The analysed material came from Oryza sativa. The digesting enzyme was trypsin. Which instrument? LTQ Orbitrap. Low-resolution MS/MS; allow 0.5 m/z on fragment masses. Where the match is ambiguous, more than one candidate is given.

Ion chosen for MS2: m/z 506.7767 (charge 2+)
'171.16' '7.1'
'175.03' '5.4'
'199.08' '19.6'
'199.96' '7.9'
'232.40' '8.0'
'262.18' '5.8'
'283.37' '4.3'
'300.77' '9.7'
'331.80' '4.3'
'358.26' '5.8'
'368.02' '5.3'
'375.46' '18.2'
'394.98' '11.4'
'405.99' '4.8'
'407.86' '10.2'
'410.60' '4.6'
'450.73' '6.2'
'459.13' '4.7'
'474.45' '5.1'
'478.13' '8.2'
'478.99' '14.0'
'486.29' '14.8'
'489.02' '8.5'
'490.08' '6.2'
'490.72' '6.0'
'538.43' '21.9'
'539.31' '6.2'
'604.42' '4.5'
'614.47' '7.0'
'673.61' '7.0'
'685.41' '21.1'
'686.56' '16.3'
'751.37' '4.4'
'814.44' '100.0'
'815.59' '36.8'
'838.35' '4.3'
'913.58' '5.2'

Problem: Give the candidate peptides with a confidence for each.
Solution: VVEFYLSR
Certainty: near certain, 99%

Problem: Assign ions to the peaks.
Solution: a2 171.16, y1 175.03, b2 199.08, y2 262.18, y3-NH3 358.26, y3 375.46, y6++ 407.86, y4 538.43, y4 iso1 539.31, y5 685.41, b6 751.37, y6 814.44, y6 iso1 815.59, b7 838.35, y7 913.58

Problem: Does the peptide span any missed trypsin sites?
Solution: It has none.

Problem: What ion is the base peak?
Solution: m/z 814.44 is assigned as y6, that is, the last 6 residues (EFYLSR), charge 1+.

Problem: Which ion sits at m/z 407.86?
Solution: The peak at m/z 407.86 comes from y6++, that is, the last 6 residues (EFYLSR), charge 2+.